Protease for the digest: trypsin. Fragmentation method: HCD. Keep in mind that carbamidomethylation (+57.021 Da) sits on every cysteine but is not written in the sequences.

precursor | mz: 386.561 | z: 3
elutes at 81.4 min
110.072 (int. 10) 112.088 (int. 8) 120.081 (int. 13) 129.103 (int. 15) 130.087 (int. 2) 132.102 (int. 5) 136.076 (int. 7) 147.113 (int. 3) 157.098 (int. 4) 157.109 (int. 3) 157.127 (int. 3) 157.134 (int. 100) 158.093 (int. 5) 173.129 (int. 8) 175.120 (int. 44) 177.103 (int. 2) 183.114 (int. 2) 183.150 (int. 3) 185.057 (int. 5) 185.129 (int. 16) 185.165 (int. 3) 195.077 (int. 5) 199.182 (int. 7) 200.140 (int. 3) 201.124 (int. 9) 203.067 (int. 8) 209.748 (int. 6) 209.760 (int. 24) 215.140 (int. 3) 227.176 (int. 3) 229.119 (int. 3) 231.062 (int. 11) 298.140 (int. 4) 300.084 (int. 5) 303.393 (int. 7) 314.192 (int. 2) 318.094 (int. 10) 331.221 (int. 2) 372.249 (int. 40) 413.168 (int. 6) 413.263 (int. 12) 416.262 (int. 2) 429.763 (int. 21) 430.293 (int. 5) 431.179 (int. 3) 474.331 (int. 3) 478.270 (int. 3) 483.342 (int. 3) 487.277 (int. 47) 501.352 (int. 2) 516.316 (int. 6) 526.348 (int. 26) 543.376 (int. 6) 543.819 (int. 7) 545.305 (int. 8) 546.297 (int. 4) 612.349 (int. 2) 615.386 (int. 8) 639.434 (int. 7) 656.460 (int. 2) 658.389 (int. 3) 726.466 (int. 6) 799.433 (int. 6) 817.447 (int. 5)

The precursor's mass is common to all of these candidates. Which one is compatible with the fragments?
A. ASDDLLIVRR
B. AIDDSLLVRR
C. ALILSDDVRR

Option B.

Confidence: 0.99
Identified fragments:
- 112.088: immonium R-NH3
- 157.109: y1-H2O
- 157.134: a2
- 158.093: y1-NH3
- 173.129: internal-SL-CO
- 175.120: y1
- 183.114: internal-SL-H2O
- 185.057: internal-DS-H2O
- 185.129: b2
- 199.182: internal-LL-CO
- 201.124: internal-SL
- 203.067: internal-DS
- 227.176: internal-LL
- 229.119: internal-ID
- 231.062: internal-DD
- 300.084: internal-DDS-H2O
- 314.192: y2-NH3
- 318.094: internal-DDS
- 331.221: y2
- 372.249: y6++
- 413.263: y3-NH3
- 429.763: y7++
- 430.293: y3
- 431.179: internal-IDDS
- 478.270: y8-H2O++
- 487.277: y8++
- 526.348: y4-NH3
- 543.376: y4
- 543.819: y9++
- 639.434: y5-NH3
- 656.460: y5
- 726.466: y6-NH3